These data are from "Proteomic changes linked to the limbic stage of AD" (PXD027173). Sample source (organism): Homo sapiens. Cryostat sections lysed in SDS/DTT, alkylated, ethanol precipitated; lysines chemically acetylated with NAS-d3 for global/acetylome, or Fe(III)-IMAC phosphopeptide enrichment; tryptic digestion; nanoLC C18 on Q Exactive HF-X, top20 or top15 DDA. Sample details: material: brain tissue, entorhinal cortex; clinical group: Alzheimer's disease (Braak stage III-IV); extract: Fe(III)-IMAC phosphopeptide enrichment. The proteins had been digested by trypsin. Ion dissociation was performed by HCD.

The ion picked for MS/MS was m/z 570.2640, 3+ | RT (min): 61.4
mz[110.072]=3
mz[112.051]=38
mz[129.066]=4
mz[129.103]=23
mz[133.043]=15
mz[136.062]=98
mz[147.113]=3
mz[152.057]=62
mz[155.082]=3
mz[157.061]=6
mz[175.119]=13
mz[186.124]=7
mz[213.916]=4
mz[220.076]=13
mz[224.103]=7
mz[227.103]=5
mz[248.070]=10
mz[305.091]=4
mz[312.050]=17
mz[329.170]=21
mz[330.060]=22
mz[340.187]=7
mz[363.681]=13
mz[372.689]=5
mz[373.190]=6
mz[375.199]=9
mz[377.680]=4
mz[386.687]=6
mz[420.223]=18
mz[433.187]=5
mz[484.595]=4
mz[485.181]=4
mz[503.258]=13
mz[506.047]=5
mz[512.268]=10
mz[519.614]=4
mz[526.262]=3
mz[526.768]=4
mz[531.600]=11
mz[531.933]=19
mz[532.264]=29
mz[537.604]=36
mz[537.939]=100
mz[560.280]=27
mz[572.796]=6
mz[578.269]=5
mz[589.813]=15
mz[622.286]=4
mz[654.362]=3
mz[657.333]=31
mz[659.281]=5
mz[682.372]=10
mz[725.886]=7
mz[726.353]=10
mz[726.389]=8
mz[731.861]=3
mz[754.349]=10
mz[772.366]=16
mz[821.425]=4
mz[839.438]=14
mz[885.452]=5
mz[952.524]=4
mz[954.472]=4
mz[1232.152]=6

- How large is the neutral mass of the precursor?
  1707.770 Da; that is (m/z − 1.00728) times 3.

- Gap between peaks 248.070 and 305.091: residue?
  With a residue mass of 57.021, glycine (G) matches the gap of 57.021.

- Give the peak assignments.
  175.119	y1+
375.199	y3+
503.258	y4+
560.280	y5+
657.333	y6+
329.170	y6++
248.070	b2+
305.091	b3+
433.187	b4+
659.281	b6+
772.366	b7+
386.687	b7++
885.452	b8+
726.353	y7-H3PO4+
363.681	y7-H3PO4++
839.438	y8-H3PO4+
420.223	y8-H3PO4++
952.524	y9-H3PO4+
589.813	y11-H3PO4++
682.372	y13-H3PO4++
725.886	y14-H3PO4++
754.349	b7-H2O+
377.680	b7-H2O++
954.472	b9-H3PO4+
526.262	b10-H3PO4++
133.043	a1+
220.076	a2+
537.604	parent-H3PO4+++
340.187	internal PEL
526.768	b10-H3PO4++ 13C
726.389	y14-H3PO4++ 13C

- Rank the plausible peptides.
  {"C[Carbamidomethyl]SGKPELLS[Phospho]PGQAER": "99%"}

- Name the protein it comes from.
  G protein-regulated inducer of neurite outgrowth 1 (GPRIN1, Q7Z2K8), residues 428 to 442.